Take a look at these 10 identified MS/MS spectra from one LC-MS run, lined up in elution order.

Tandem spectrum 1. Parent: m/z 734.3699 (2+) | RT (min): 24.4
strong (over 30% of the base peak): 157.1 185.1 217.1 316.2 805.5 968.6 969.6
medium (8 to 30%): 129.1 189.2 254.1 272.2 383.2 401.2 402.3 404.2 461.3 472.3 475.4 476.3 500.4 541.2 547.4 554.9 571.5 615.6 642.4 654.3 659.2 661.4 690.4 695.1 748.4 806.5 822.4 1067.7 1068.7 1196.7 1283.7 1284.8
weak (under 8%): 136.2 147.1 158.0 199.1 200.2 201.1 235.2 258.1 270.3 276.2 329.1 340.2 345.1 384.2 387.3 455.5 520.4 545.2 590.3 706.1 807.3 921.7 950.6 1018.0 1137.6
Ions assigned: [(129.1, "y(1)-H2O"), (136.2, "Imm-Y"), (147.1, "y(1)"), (157.1, "a(2)"), (185.1, "b(2)"), (254.1, "b(3)-H2O"), (272.2, "b(3)"), (276.2, "y(2)"), (383.2, "b(4)-H2O"), (384.2, "b(4)-H2O+i"), (387.3, "y(3)-NH3"), (401.2, "b(4)"), (404.2, "y(3)"), (472.3, "a(5)"), (475.4, "y(4)"), (476.3, "y(4)+i"), (500.4, "b(5)"), (590.3, "y(5)"), (642.4, "y(12)^2"), (661.4, "y(6)"), (748.4, "y(7)"), (805.5, "y(8)"), (806.5, "y(8)+i"), (950.6, "y(9)-H2O"), (968.6, "y(9)"), (969.6, "y(9)+i"), (1067.7, "y(10)"), (1068.7, "y(10)+i"), (1196.7, "y(11)"), (1283.7, "y(12)"), (1284.8, "y(12)+i")]
Shortlist:
- AISEVYGSADAKEK: almost certain, 99%

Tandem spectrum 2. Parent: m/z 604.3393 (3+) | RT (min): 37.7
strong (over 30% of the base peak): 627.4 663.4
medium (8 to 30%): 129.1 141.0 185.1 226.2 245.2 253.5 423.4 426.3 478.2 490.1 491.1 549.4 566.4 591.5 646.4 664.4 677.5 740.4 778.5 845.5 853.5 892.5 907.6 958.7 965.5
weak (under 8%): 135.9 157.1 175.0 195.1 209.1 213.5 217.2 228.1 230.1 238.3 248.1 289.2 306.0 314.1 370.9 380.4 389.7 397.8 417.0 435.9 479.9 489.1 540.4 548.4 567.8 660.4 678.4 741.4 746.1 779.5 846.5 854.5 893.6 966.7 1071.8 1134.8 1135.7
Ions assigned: [(175.0, "y(1)"), (185.1, "b(2)"), (289.2, "y(3)"), (370.9, "y(7)^2"), (423.4, "b(9)^2"), (426.3, "y(4)"), (479.9, "b(10)^2"), (540.4, "y(5)"), (549.4, "b(5)"), (567.8, "y(11)^2"), (627.4, "y(6)"), (660.4, "b(7)-NH3"), (677.5, "b(7)"), (740.4, "y(7)"), (741.4, "y(7)+i"), (845.5, "b(9)"), (846.5, "b(9)+i"), (853.5, "y(8)"), (854.5, "y(8)+i"), (958.7, "b(10)"), (1071.8, "b(11)")]
Shortlist:
- LAVQHGAPAIILSNHGGR: almost certain, 99%

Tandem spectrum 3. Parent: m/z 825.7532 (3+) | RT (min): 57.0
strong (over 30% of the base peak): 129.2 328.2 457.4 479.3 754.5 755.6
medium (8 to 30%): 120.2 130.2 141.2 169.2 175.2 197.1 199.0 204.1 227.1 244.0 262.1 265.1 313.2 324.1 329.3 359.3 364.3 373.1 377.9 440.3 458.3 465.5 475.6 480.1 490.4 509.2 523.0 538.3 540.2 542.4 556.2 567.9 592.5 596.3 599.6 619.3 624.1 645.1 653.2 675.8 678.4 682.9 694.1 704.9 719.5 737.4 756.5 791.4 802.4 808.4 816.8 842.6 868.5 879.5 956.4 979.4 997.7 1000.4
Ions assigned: [(120.2, "Imm-F"), (175.2, "y(1)"), (364.3, "b(3)"), (377.9, "y(7)^2"), (457.4, "y(4)"), (458.3, "y(4)+i"), (479.3, "b(4)"), (592.5, "b(5)"), (754.5, "y(7)"), (755.6, "y(7)+i"), (868.5, "y(8)")]
Shortlist:
- ILHDIGM(+15.99)SSTFFNQNPTVPGKR: almost certain, 99%

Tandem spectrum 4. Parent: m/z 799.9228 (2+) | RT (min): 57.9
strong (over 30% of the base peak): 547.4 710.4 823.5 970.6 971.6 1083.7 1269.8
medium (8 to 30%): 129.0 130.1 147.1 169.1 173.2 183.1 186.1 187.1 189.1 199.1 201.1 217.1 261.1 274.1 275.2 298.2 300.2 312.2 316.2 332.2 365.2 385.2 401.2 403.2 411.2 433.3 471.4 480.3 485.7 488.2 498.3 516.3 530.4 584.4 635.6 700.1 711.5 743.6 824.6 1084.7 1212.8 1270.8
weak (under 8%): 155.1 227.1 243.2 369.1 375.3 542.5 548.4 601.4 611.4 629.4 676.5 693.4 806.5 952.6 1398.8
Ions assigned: [(147.1, "y(1)"), (173.2, "a(2)"), (183.1, "b(2)-H2O"), (201.1, "b(2)"), (312.2, "b(3)-H2O"), (332.2, "y(3)"), (369.1, "b(4)-H2O"), (433.3, "y(4)"), (488.2, "a(5)"), (498.3, "b(5)-H2O"), (516.3, "b(5)"), (530.4, "y(5)-NH3"), (542.5, "y(9)^2"), (547.4, "y(5)"), (548.4, "y(5)+i"), (601.4, "a(6)"), (611.4, "b(6)-H2O"), (629.4, "b(6)"), (635.6, "y(11)^2"), (693.4, "y(6)-NH3"), (700.1, "y(12)^2"), (710.4, "y(6)"), (711.5, "y(6)+i"), (743.6, "y(13)^2"), (806.5, "y(7)-NH3"), (823.5, "y(7)"), (824.6, "y(7)+i"), (952.6, "y(8)-H2O"), (970.6, "y(8)"), (971.6, "y(8)+i"), (1083.7, "y(9)"), (1084.7, "y(9)+i"), (1212.8, "y(10)"), (1269.8, "y(11)"), (1270.8, "y(11)+i"), (1398.8, "y(12)")]
Shortlist:
- LSEGELFLYNTGKK: almost certain, 99%

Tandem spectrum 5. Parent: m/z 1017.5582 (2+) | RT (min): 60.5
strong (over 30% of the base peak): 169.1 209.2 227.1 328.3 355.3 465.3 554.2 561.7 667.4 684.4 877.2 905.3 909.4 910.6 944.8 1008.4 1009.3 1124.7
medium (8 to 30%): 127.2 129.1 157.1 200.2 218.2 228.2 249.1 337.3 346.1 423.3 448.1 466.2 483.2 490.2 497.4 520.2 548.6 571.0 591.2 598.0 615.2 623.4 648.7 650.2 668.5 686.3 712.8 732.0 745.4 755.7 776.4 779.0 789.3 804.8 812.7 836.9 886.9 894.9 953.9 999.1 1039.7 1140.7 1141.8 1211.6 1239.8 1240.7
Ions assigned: [(129.1, "a(1) or y(1)-H2O"), (200.2, "y(2)-H2O"), (218.2, "y(2)"), (337.3, "y(3)-H2O"), (355.3, "y(3)"), (465.3, "y(4)-H2O"), (483.2, "y(4)"), (497.4, "b(4)"), (554.2, "y(5)"), (571.0, "b(10)^2"), (667.4, "y(6)"), (668.5, "y(6)+i"), (684.4, "b(12)^2"), (909.4, "b(16)^2"), (944.8, "b(17)^2"), (1008.4, "prec-H2O^2"), (1039.7, "b(9)"), (1124.7, "y(10)"), (1140.7, "b(10)"), (1239.8, "b(11) or y(11)")]
Shortlist:
- RQLVNALDETVQLAQHAK: almost certain, 99%

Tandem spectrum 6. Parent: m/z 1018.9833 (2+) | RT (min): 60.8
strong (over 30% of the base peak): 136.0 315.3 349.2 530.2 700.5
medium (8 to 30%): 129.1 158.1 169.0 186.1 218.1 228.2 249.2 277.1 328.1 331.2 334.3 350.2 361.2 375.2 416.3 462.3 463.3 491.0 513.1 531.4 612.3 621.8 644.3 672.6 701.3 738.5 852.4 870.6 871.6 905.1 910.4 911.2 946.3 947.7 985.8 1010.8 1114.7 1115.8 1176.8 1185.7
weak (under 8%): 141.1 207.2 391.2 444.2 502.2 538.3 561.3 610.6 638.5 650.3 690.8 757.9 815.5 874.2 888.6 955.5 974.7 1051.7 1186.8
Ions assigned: [(129.1, "y(1)-H2O"), (136.0, "Imm-Y"), (158.1, "a(2)"), (169.0, "b(2)-NH3"), (186.1, "b(2)"), (218.1, "y(2)"), (315.3, "y(3)"), (331.2, "b(3)-H2O"), (349.2, "b(3)"), (350.2, "b(3)+i"), (416.3, "y(4)"), (444.2, "b(4)-H2O"), (462.3, "b(4)"), (502.2, "b(5)-NH3"), (530.2, "y(5)"), (531.4, "y(5)+i"), (700.5, "y(7)"), (701.3, "y(7)+i"), (852.4, "b(8)"), (870.6, "y(9)"), (871.6, "y(9)+i"), (1114.7, "y(11)"), (1185.7, "y(12)"), (1186.8, "y(12)+i")]
Shortlist:
- NAYLGGM(+15.99)EAEDGIGINTPAK: almost certain, 99%

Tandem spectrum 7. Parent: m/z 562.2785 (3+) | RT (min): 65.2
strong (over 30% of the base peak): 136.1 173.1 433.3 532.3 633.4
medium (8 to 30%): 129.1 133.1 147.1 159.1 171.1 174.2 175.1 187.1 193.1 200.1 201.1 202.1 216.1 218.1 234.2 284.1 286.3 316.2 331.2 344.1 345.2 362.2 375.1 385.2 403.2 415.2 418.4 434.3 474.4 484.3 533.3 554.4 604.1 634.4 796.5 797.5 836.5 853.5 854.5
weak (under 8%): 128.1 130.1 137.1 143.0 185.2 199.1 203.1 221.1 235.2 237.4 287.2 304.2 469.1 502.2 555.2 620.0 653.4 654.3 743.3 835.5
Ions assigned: [(129.1, "y(1)-H2O"), (136.1, "Imm-Y"), (147.1, "y(1)"), (173.1, "a(2)"), (201.1, "b(2)"), (234.2, "y(2)"), (316.2, "b(3)"), (345.2, "y(3)-NH3"), (362.2, "y(3)"), (385.2, "b(4)-H2O"), (403.2, "b(4)"), (415.2, "y(4)-H2O"), (433.3, "y(4)"), (434.3, "y(4)+i"), (502.2, "b(5)"), (532.3, "y(5)"), (533.3, "y(5)+i"), (633.4, "y(6)"), (634.4, "y(6)+i"), (653.4, "b(13)-H2O^2"), (796.5, "y(7)"), (835.5, "y(8)-H2O"), (853.5, "y(8)"), (854.5, "y(8)+i")]
Shortlist:
- SLDSVC(+57.02)GLGYTVAQSK: almost certain, 99%

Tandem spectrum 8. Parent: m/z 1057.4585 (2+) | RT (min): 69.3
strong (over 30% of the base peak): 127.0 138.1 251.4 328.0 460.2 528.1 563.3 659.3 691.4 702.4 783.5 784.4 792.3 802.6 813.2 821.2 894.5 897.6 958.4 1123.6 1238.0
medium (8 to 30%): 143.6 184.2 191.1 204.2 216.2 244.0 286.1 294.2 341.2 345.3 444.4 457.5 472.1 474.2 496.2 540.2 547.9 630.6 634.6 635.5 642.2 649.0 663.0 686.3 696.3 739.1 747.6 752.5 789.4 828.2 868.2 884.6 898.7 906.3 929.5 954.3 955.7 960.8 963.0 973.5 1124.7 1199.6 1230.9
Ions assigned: [(294.2, "y(2)"), (563.3, "b(5)"), (686.3, "y(6)"), (783.5, "y(7)"), (789.4, "b(7)-NH3"), (897.6, "y(8)"), (973.5, "b(9)-H2O"), (1123.6, "y(10)"), (1124.7, "y(10)+i"), (1199.6, "b(11)-H2O")]
Shortlist:
- FANDDDQANPENPTGSFFK: highly likely, 90%

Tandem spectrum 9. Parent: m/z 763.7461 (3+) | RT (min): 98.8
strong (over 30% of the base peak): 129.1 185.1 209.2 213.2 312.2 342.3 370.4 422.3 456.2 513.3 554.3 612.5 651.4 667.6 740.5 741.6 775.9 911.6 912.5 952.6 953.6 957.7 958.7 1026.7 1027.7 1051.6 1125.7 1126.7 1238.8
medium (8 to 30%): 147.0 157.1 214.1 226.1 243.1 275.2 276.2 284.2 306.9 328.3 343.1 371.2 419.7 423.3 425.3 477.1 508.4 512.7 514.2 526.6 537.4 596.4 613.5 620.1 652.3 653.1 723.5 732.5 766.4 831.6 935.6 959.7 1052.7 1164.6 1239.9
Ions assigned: [(129.1, "y(1)-H2O"), (243.1, "b(2)"), (275.2, "y(2)"), (306.9, "b(7)^2"), (422.3, "y(3)"), (456.2, "b(5) or y(7)^2"), (477.1, "b(10)^2"), (513.3, "b(6)"), (526.6, "b(11)^2"), (537.4, "y(4)"), (612.5, "b(7)"), (613.5, "b(7)+i"), (620.1, "y(10)^2"), (651.4, "y(5)"), (652.3, "y(5)+i"), (723.5, "b(8)-NH3"), (740.5, "b(8)"), (741.6, "b(8)+i"), (775.9, "y(13)^2"), (911.6, "y(7)"), (912.5, "y(7)+i"), (952.6, "b(10)"), (1026.7, "y(8)"), (1027.7, "y(8)+i"), (1051.6, "b(11)"), (1052.7, "b(11)+i"), (1125.7, "y(9)"), (1126.7, "y(9)+i"), (1164.6, "b(12)"), (1238.8, "y(10)"), (1239.9, "y(10)+i")]
Shortlist:
- NKGGVGVQPDVLVDFINDFKK: almost certain, 99%

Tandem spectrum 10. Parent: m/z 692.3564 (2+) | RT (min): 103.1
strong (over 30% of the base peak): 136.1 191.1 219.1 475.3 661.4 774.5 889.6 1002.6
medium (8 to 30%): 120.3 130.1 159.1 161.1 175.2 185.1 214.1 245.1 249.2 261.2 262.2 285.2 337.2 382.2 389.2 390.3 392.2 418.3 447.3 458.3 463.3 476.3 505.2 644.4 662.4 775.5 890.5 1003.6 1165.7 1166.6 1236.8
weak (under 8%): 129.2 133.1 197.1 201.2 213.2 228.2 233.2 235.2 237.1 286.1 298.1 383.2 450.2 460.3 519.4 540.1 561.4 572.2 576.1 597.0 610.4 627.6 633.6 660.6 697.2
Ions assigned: [(136.1, "Imm-Y"), (159.1, "Imm-W"), (175.2, "y(1)"), (191.1, "a(2)"), (201.2, "b(2)-H2O"), (219.1, "b(2)"), (262.2, "y(2)"), (382.2, "b(3)"), (418.3, "y(4)"), (458.3, "y(5)-NH3"), (475.3, "y(5)"), (476.3, "y(5)+i"), (610.4, "b(5)"), (644.4, "y(6)-NH3"), (661.4, "y(6)"), (662.4, "y(6)+i"), (774.5, "y(7)"), (775.5, "y(7)+i"), (889.6, "y(8)"), (890.5, "y(8)+i"), (1002.6, "y(9)"), (1003.6, "y(9)+i"), (1165.7, "y(10)"), (1166.6, "y(10)+i"), (1236.8, "y(11)")]
Shortlist:
- FAYLDLWGGVSR: almost certain, 99%

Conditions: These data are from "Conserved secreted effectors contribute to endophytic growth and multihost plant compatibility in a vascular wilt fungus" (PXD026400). The sample material stems from Fusarium oxysporum f. sp. lycopersici 4287. The study looks for fungal effectors (Early Root Compatibility effectors) that Fusarium oxysporum secretes during early growth on host and non-host plant roots. Secreted proteins were profiled by LC-MS/MS from apoplastic fluid of infected tomato roots or from fungal culture filtrate. Only one run, likely a culture filtrate sample, is included here. Recorded for this sample: strain: 4287; extract: secreted proteins, 3 kDa cutoff concentrate, in-gel trypsin digest. Peptides were produced with trypsin as the protease. The mass spectrometer used for acquisition was LTQ Orbitrap Elite. Low-resolution MS/MS; allow 0.5 m/z on fragment masses.